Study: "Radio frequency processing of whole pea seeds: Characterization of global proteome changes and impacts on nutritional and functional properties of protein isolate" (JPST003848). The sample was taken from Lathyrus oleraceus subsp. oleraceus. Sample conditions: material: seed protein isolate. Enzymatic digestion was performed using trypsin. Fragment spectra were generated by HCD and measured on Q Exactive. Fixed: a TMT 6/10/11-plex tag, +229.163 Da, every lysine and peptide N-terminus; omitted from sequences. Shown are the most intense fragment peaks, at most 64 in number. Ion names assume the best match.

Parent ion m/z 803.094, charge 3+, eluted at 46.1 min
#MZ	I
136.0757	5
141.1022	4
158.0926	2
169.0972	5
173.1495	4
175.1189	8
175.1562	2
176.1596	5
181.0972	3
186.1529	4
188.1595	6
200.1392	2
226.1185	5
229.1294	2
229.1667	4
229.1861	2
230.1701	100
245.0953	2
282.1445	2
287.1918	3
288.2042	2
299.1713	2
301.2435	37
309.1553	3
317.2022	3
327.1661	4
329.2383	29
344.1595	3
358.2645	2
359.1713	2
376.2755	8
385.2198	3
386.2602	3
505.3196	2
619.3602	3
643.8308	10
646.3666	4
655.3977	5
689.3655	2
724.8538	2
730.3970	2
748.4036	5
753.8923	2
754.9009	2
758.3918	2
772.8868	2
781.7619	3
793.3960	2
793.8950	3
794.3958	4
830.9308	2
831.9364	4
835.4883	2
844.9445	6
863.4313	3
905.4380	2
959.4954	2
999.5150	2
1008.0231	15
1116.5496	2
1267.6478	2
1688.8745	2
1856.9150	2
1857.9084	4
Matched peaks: 376.2755: y1 +K | 505.3196: y2 +E | 619.3602: y3 +N | 748.4036: y4 +E | 863.4313: y5 +D | 754.9009: y10++ | 329.2383: b1 +V | 655.3977: b5 | 358.2645: y1-H2O | 730.3970: y4-H2O | 1116.5496: y7-NH3 | 1688.8745: y12-CH4SO | 835.4883: b7-CH4SO | 301.2435: a1 | 781.7619: prec-CH4SO+++ | 226.1185: internal PAG | 327.1661: internal PAGT | 136.0757: immonium Y | 230.1701: cleaved tag
Rank 1: VPAGTPM(ox)YLVNRDENEK
Assignment confidence: 99%
Elemental formula: C99[13C]8H173N25[15N]2O33S
Calculated mass: 2406.2619 Da
Cleavages seen: 8 of 16
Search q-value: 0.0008
Taxon: Pisum sativum
Order taken from the database: P2-T5, P6-M7, Y8-R12